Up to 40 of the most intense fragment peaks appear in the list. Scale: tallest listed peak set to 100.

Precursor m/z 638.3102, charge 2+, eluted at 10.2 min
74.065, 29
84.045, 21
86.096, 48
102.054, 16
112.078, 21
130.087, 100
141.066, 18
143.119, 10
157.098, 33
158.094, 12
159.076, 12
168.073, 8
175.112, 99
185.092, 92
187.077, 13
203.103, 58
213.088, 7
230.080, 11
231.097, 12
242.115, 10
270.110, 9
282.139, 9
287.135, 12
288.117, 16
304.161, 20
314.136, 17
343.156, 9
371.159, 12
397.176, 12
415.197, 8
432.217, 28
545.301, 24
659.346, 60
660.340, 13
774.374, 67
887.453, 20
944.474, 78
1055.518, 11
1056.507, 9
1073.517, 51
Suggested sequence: TTEGLDNLQER, probability 99%
Modified residues: none
Chemical formula: C51H86N16O22
Precursor mass error: -3.5 ppm
Explained intensity: 67%
Bond coverage: 8 of 10
Protein: Fructose-bisphosphate aldolase (LOC725455, A0A7M7MTN4)
Protein positions: 141-151
Measured neutral mass: 1274.606 Da
Order taken from the database: E10-R11
Peak annotations:
Imm-E-H2O: 84.045
Imm-L/I: 86.096
Imm-E: 102.054
y1-NH3+: 158.094
b2-H2O+: 185.092
b2+: 203.103
int. TE-H2O: 213.088
int. DN: 230.080
int. TE: 231.097
int. TEG-H2O: 270.110
y2-NH3+: 287.135
int. TEG: 288.117
y2+: 304.161
b3-H2O+: 314.136
int. LDN: 343.156
b4-H2O+: 371.159
y3-NH3+: 415.197
y3+: 432.217
y4+: 545.301
y5+: 659.346
y5+ isotope: 660.340
y6+: 774.374
y7+: 887.453
y8+: 944.474
y9-H2O+: 1055.518
y9-H2O+ isotope: 1056.507
y9+: 1073.517

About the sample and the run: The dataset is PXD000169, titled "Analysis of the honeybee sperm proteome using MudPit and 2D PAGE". The sample was sourced from Apis mellifera. The sample: material: sperm; time: adult male, 2-3 weeks after emergence; method: MudPIT, strong cation exchange then C18, Agilent QTOF. Digestion enzyme: trypsin.